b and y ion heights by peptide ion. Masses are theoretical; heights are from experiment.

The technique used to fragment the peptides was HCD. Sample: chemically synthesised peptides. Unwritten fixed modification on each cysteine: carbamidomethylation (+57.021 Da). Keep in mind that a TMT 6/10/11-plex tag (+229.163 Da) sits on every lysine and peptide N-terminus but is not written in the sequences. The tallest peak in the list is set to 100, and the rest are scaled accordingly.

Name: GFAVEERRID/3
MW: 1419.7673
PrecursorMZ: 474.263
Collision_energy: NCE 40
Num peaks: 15
134.045 6 y1
247.129 3 y2
280.169 21 y4++
344.690 48 y5++
403.230 9 y3
409.212 1 y6++
458.746 2 y7++
505.297 100 b3
509.780 6 b7++
559.331 2 y4
567.799 2 y9++
587.830 2 b8++
604.366 20 b4
733.408 14 b5
862.451 2 b6

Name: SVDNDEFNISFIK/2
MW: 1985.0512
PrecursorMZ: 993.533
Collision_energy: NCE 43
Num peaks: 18
317.202 86 b1
376.276 95 y1
416.271 32 b2
489.360 36 y2
531.298 100 b3
636.428 22 y3
645.341 22 b4
723.460 34 y4
760.367 92 b5
836.544 9 y5
889.410 56 b6
950.587 5 y6
1036.479 20 b7
1097.656 3 y7
1150.521 38 b8
1226.698 3 y8
1263.605 6 b9
1350.637 5 b10

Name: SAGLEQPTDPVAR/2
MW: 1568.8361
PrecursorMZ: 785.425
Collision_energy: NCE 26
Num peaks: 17
175.119 5 y1
317.202 4 b1
388.239 3 b2
442.277 100 y4
445.261 2 b3
558.345 4 b4
687.387 10 b5
755.405 7 y7
815.446 14 b6
883.463 5 y8
1012.506 3 y9
1013.547 2 b8
1128.573 71 b9
1182.611 3 y11
1253.648 3 y12
1324.695 1 b11
1395.732 3 b12

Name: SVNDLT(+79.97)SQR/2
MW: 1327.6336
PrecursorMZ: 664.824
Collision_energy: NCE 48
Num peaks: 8
175.119 100 y1
303.178 5 y2
317.202 37 b1
390.210 9 y3
416.271 18 b2
530.314 18 b3
645.341 57 b4
758.425 10 b5

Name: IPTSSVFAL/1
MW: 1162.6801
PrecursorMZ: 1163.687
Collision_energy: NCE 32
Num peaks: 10
343.254 100 b1
350.207 2 y3
440.307 3 b2
541.355 11 b3
628.387 13 b4
715.419 37 b5
814.487 35 b6
821.440 22 y8
961.556 31 b7
1032.593 20 b8

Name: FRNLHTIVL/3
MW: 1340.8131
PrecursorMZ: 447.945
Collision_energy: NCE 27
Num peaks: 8
132.102 14 y1
231.170 18 y2
324.195 3 b3++
449.266 16 b5++
499.790 80 b6++
533.340 2 b2
556.332 100 b7++
605.867 32 b8++

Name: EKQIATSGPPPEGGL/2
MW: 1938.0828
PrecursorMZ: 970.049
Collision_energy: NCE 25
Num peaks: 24
359.213 5 b1
472.240 9 y5
569.293 61 y6
608.869 4 b7++
637.379 64 b8++
666.346 100 y7
685.906 48 b9++
716.471 5 b2
723.367 43 y8
734.432 33 b10++
782.959 5 b11++
810.399 13 y9
844.529 8 b3
847.480 65 b12++
875.991 45 b13++
904.501 34 b14++
911.447 10 y10
957.613 21 b4
982.484 6 y11
1028.651 27 b5
1129.698 23 b6
1216.730 26 b7
1273.752 59 b8
1370.804 10 b9

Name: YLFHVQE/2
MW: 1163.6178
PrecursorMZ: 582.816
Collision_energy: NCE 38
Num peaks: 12
148.060 1 y1
276.119 6 y2
375.187 1 y3
393.234 13 b1
395.726 38 b4++
445.260 3 b5++
506.318 36 b2
509.290 2 b6++
512.246 2 y4
653.386 100 b3
790.445 21 b4
889.513 2 b5

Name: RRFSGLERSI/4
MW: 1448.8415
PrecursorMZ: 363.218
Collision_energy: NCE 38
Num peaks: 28
132.102 23 y1
181.462 23 b2+++
193.639 6 b1++
219.134 21 y2
230.485 21 b3+++
252.642 3 y4++
259.496 16 b4+++
271.690 13 b2++
278.503 42 b5+++
309.184 10 y5++
316.198 13 b6+++
345.224 5 b3++
359.212 44 b7+++
375.235 55 y3
386.271 5 b1
388.740 42 b4++
411.246 10 b8+++
417.251 69 b5++
440.256 15 b9+++
473.793 21 b6++
504.278 100 y4
532.796 2 y9++
538.314 44 b7++
617.362 13 y5
674.383 15 y6
761.415 6 y7
833.494 2 b5
908.484 3 y8

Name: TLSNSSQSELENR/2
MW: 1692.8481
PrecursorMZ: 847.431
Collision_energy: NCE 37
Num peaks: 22
175.119 59 y1
289.162 100 y2
331.218 91 b1
418.204 12 y3
444.302 50 b2
531.289 40 y4
645.377 33 b4
660.331 9 y5
732.409 30 b5
747.363 17 y6
819.441 28 b6
875.422 10 y7
947.500 27 b7
962.454 18 y8
1034.532 17 b8
1049.486 21 y9
1163.574 56 b9
1250.561 48 y11
1276.658 13 b10
1363.645 36 y12
1405.701 15 b11
1519.744 20 b12

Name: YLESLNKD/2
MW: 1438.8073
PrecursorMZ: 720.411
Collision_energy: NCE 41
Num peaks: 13
393.234 100 b1
491.303 26 y2
506.318 46 b2
605.346 37 y3
635.360 71 b3
653.892 2 b7++
718.430 16 y4
722.392 58 b4
805.462 32 y5
835.476 18 b5
934.504 19 y6
949.519 20 b6
1047.588 18 y7

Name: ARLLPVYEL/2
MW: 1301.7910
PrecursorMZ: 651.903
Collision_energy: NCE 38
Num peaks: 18
132.102 11 y1
261.145 6 y2
301.207 2 b1
342.242 22 b4++
390.768 66 b5++
424.208 8 y3
440.303 90 b6++
457.308 11 b2
521.834 87 b7++
570.393 6 b3
586.355 100 b8++
620.329 8 y5
683.477 24 b4
780.529 5 b5
879.598 47 b6
1002.598 2 y8
1042.661 20 b7
1171.704 6 b8

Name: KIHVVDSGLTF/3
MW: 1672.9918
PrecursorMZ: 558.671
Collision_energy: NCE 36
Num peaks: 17
166.086 34 y1
267.134 22 y2
294.218 1 b1++
350.760 2 b2++
419.289 51 b3++
468.823 39 b4++
518.358 27 b5++
575.871 59 b6++
587.428 6 b1
619.387 22 b7++
647.898 100 b8++
700.512 4 b2
704.440 16 b9++
754.964 1 b10++
837.571 3 b3
936.639 1 b4
1294.788 1 b8